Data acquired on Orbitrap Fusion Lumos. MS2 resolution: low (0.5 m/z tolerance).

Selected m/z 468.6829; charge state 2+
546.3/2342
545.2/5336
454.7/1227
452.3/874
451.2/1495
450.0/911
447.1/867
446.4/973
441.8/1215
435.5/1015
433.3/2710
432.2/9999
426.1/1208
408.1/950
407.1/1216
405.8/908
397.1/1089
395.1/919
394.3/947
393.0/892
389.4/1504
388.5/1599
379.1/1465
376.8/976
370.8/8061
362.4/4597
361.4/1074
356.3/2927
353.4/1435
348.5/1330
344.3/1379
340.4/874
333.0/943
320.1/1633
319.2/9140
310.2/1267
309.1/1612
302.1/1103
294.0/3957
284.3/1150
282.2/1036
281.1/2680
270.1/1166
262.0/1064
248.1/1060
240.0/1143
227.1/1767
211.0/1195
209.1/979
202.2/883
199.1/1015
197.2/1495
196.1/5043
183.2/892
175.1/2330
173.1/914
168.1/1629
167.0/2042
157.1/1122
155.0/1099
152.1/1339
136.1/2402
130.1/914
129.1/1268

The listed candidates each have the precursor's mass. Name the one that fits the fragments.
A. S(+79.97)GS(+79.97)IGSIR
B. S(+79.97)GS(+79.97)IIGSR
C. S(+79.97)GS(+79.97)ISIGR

B
Matched b and y ions stand at 4 for A, 6 for B and 4 for C.

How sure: secure
Peak identities:
- 175.1: y1
- 262.0: y2
- 319.2: y3
- 432.2: y4
- 545.2: y5
- 294.0: b3-H3PO4
- 407.1: b4-H3PO4
- 433.3: y4+i
- 546.3: y5+i